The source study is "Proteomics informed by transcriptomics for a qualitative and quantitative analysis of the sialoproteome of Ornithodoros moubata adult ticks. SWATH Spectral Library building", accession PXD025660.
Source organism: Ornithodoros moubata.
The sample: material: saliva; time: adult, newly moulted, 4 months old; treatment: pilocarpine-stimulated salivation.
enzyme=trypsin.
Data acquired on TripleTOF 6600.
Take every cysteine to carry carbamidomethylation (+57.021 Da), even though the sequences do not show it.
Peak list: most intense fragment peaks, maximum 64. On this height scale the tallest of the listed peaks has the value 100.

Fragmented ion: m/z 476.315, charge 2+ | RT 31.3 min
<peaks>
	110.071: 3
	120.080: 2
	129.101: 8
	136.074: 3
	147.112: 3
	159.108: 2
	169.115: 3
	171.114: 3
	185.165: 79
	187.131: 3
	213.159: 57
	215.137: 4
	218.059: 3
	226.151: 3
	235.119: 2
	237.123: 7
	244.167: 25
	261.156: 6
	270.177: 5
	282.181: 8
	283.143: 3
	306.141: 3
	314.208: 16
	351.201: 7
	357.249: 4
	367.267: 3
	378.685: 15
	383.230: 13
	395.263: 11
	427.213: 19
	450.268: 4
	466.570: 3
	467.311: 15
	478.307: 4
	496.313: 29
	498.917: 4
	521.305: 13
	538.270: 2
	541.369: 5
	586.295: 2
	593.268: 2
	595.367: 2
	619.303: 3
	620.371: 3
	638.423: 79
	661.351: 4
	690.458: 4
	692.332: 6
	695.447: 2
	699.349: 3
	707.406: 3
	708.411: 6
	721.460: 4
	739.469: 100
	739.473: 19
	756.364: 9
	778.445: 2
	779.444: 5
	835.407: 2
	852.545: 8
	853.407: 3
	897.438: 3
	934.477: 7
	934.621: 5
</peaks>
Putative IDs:
1. VITPALIPK (0.99)
Modified residues: none; Formula: C46H82N10O11; Calculated mass: 950.6165 Da; Matched intensity: 64%; Observed mass: 950.615 Da; Residues whose order the peaks leave open: A5-L6
Marked peaks:
m/z 147.112: y1 +K
m/z 244.167: y2 +P
m/z 357.249: y3 +I
m/z 541.369: y5 +AL
m/z 638.423: y6 +P
m/z 739.469: y7 +T
m/z 852.545: y8 +I
m/z 213.159: b2 +VI
m/z 314.208: b3 +T
m/z 129.101: y1-H2O
m/z 226.151: y2-H2O
m/z 721.460: y7-H2O
m/z 690.458: b7-H2O
m/z 185.165: a2
m/z 467.311: parent-H2O^2
m/z 215.137: internal IT
m/z 282.181: internal PAL
m/z 383.230: internal ITPA
m/z 395.263: internal PALI